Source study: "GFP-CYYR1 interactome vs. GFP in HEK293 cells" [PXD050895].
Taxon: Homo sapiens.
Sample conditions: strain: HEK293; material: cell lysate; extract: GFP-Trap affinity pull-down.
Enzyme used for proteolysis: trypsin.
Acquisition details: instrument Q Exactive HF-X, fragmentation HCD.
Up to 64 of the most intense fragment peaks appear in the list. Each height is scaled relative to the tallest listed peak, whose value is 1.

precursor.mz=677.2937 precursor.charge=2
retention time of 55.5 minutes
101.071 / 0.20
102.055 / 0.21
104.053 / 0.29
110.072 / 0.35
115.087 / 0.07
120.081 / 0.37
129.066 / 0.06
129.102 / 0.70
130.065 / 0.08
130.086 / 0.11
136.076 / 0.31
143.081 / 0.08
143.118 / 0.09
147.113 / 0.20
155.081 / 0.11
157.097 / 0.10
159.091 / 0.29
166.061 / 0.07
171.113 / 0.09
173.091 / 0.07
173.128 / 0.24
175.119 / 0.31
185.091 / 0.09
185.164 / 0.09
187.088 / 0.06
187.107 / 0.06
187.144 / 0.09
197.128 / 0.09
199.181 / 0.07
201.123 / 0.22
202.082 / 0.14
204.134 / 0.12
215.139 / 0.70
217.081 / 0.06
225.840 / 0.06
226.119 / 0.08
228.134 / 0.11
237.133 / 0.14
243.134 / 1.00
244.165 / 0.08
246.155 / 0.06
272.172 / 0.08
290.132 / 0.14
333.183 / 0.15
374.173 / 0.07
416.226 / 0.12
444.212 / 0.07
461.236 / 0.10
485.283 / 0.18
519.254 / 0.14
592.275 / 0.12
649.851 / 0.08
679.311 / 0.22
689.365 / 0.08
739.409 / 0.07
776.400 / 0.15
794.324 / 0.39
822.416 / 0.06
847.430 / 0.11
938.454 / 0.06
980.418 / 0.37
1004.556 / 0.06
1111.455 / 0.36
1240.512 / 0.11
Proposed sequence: IEMWDSMQEGK, probability 0.99
Modified residues: none
Precursor mass error: -0.9 ppm
Backbone bonds with an ion: 10 of 10
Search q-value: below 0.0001
Protein match: Selenoprotein S (SELENOS, Q9BQE4)
Protein's organism: Homo sapiens
Residues the ladder does not order: none
Fragment assignments: 147.113: y1 | 204.134: y2 | 333.183: y3 | 461.236: y4 | 592.275: y5 | 679.311: y6 | 794.324: y7 | 980.418: y8 | 1111.455: y9 | 1240.512: y10 | 243.134: b2 | 374.173: b3 | 129.102: y1-H2O | 130.086: y1-NH3 | 187.107: y2-NH3 | 444.212: y4-NH3 | 215.139: a2 | 101.071: immonium Q | 102.055: immonium E | 104.053: immonium M | 159.091: immonium W